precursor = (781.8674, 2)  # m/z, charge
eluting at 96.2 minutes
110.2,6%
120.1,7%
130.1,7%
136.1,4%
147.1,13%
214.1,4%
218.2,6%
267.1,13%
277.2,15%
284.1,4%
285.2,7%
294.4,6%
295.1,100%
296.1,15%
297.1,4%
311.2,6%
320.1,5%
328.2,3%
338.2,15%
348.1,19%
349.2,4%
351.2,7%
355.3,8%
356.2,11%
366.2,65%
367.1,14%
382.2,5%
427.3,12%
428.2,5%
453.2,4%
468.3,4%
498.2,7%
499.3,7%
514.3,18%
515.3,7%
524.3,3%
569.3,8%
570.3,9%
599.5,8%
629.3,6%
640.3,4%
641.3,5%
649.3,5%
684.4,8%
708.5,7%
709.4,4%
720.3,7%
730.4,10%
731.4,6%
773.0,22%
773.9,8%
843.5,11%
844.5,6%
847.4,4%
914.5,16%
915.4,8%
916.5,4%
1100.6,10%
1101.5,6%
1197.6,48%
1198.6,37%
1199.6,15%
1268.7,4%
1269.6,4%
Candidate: [+27.9949]-EHAPWALTDYGFK
ID confidence: fair, 75%
Lower-ranked matches: anything else, speculative, 25%
Neutral mass: 1561.720 Da
Fragment matches: [(110.2, "Imm-H"), (120.1, "Imm-F"), (136.1, "Imm-Y"), (147.1, "y1"), (267.1, "a2"), (277.2, "y2-NH3 or b2-H2O"), (295.1, "b2"), (338.2, "a3"), (348.1, "b3-H2O"), (351.2, "y3"), (366.2, "b3"), (367.1, "b3 isotope"), (514.3, "y4"), (515.3, "y4 isotope"), (599.5, "y10²⁺"), (629.3, "y5"), (649.3, "b5"), (720.3, "b6"), (730.4, "y6"), (731.4, "y6 isotope"), (773.0, "p-H2O²⁺"), (843.5, "y7"), (844.5, "y7 isotope"), (914.5, "y8"), (915.4, "y8 isotope"), (1100.6, "y9"), (1101.5, "y9 isotope"), (1197.6, "y10"), (1198.6, "y10 isotope"), (1268.7, "y11"), (1269.6, "b11")]

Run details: Peptides were produced with trypsin as the protease. Fragmentation by HCD; spectra measured on Orbitrap Fusion. The fragment scans are low resolution (about ±0.5 m/z).